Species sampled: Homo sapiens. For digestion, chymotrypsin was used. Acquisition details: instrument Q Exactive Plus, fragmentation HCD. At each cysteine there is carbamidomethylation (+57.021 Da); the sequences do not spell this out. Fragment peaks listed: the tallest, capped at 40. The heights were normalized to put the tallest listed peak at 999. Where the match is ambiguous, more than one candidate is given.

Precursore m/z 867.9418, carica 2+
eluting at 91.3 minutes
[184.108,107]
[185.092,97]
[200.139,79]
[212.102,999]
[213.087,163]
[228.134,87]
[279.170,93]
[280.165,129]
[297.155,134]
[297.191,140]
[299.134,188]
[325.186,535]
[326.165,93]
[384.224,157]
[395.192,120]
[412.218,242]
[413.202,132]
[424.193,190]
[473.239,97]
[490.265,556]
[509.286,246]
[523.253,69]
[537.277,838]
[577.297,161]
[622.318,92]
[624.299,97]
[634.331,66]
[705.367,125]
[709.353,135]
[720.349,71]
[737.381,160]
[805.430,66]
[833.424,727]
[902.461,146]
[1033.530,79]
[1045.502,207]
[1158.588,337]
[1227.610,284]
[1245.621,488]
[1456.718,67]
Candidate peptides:
1. AQSHLPAQPDISPNIF	firm, 99%
Mods: none
Formula: C78H119N21O24
Monoisotopic mass: 1733.8737 Da
Explained intensity: 86%
Bond coverage: 9 of 15
Taxon: Homo sapiens
Neutral mass: 1733.869 Da
Order taken from the database: A1-H4, P9-D10, P13-N14, I15-F16
Fragment ions: int(PN-CO) = 184.108, int(SP) = 185.092, int(NI-CO) = 200.139, int(PN) = 212.102, int(PD) = 213.087, int(NI) = 228.134, y2 = 279.170, int(PAQ) = 297.155, int(SPN) = 299.134, int(PNI) = 325.186, int(ISPN) = 412.218, int(PDIS) = 413.202, b4 = 424.193, y4-NH3 = 473.239, y4 = 490.265, b10(2+) = 523.253, b5 = 537.277, y5 = 577.297, int(PAQPDI) = 622.318, int(PDISPN) = 624.299, b6 = 634.331, b7 = 705.367, b14-NH3(2+) = 720.349, a8 = 805.430, b8 = 833.424, y8 = 902.461, b10 = 1045.502, b11 = 1158.588, b12-H2O = 1227.610, b12 = 1245.621, b14 = 1456.718